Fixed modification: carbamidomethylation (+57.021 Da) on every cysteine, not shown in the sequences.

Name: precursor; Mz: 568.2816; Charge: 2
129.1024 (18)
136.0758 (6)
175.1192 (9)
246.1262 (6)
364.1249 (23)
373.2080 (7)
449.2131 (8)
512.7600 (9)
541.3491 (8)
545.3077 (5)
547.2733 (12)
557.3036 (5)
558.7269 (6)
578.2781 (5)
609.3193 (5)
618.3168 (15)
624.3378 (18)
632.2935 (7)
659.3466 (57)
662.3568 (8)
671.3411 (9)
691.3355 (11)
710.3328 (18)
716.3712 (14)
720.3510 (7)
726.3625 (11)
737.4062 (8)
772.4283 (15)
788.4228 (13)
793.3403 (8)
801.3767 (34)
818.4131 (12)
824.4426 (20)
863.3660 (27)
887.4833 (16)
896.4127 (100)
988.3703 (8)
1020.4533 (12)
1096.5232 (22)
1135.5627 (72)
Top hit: (pyro)-QDHLGGADALR (0.90)
Modifications: cyclisation to pyroglutamate on the N-terminus; Chemical formula: C47H74N16O17; Mass error: +6.0 ppm; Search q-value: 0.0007; Protein's organism: Chlamydomonas reinhardtii; Neutral mass: 1134.549 Da
What each peak is:
175.1192	y1
545.3077	y5
659.3466	y7
772.4283	y8
512.7600	y10²⁺
364.1249	b3

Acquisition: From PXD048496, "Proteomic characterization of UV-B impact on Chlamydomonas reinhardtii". Species: Chlamydomonas reinhardtii. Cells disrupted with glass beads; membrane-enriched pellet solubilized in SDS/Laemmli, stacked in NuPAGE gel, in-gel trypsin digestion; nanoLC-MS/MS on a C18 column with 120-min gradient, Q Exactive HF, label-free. The sample: material: cells, membrane-enriched pellet; treatment: control (UV-B blocked); time: 16 h; medium: High Salt Medium. Proteolysis was carried out with trypsin. Which instrument? Q Exactive HF.